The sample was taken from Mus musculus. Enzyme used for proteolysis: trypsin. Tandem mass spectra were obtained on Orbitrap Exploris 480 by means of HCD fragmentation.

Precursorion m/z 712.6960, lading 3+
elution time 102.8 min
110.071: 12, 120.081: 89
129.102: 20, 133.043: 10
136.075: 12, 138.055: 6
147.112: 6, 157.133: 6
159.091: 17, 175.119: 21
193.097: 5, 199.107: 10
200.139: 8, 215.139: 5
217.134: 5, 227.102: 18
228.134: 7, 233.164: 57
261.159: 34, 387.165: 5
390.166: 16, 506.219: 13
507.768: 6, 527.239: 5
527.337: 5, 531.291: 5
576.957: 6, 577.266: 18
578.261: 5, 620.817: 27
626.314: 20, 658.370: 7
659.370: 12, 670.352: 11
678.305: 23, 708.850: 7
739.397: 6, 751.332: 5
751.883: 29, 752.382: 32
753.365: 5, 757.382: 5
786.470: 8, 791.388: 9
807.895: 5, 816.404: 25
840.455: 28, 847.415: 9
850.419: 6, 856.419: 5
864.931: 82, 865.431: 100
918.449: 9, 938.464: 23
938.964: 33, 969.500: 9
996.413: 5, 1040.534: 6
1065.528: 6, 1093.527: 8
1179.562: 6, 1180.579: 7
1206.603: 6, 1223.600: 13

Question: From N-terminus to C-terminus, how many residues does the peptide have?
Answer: It has 17 residues.

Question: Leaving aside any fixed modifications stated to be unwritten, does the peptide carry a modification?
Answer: No, nothing to report.

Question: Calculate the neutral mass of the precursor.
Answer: From (m/z − 1.00728) × 3 we get 2135.066 Da.

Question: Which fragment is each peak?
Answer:
| m/z | ion |
|---|---|
| 175.119 | y1 +R |
| 531.291 | y4 +EQV |
| 757.382 | y6 +PE |
| 507.768 | y8²⁺ +RT |
| 620.817 | y10²⁺ +PE |
| 670.352 | y11²⁺ +V |
| 751.883 | y12²⁺ +Y |
| 816.404 | y13²⁺ +E |
| 864.931 | y14²⁺ +P |
| 576.957 | y14³⁺ |
| 938.464 | y15²⁺ +F |
| 261.159 | b2 +FL |
| 1223.600 | y10-NH3 |
| 807.895 | y13-NH3²⁺ |
| 856.419 | y14-NH3²⁺ |
| 233.164 | a2 |
| 199.107 | internal TP |
| 200.139 | internal QV-CO |
| 227.102 | internal PE |
| 228.134 | internal QV |
| 390.166 | internal PEY |
| 120.081 | immonium F |
| 136.075 | immonium Y |
| 752.382 | y12²⁺ iso1 |
| 865.431 | y14²⁺ iso1 |
| 938.964 | y15²⁺ iso1 |

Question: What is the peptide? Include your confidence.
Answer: FLFPEYVPERTPEEQVR
Chance of being right: 0.99
Alternative assignments: none